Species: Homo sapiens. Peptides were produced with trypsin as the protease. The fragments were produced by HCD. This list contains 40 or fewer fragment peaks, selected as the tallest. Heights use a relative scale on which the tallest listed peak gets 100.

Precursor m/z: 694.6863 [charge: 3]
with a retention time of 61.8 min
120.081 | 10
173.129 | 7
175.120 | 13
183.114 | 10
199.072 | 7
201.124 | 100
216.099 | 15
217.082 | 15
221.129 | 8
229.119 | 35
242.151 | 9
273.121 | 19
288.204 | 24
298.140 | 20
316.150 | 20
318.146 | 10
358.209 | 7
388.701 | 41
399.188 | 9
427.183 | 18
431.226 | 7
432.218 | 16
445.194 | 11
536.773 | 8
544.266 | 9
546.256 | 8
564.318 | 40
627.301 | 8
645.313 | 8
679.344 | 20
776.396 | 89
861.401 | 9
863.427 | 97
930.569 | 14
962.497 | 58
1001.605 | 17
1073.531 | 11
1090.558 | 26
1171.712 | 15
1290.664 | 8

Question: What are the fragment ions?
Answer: y1 +R 175.120; y2 +L 288.204; y4 +FE 564.318; y5 +D 679.344; y6 +P 776.396; y6^2 388.701; y7 +S 863.427; y7^2 432.218; y8 +V 962.497; y9 +Q 1090.558; y11 +SL 1290.664; b2 +DL 229.119; b3 +S 316.150; b4 +E 445.194; b5 +V 544.266; b6 +T 645.313; y9-17 1073.531; y9-18^2 536.773; b3-18 298.140; b4-18 427.183; b6-18 627.301; b8-18 861.401; a2 201.124; int SE-18 199.072; int SE 217.082; int LQ 242.151; int VSPD 399.188; F immonium 120.081

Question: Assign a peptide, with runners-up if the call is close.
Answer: DLSEVTFSLQVSPDFELR
Estimated confidence: 0.99
Could also be: -

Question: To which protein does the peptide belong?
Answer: Protein DDI1 homolog 1 (DDI1, Q8WTU0), residues 11 to 28.

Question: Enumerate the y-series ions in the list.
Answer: y1, y2, y4, y5, y6, y7, y8, y9 and y11.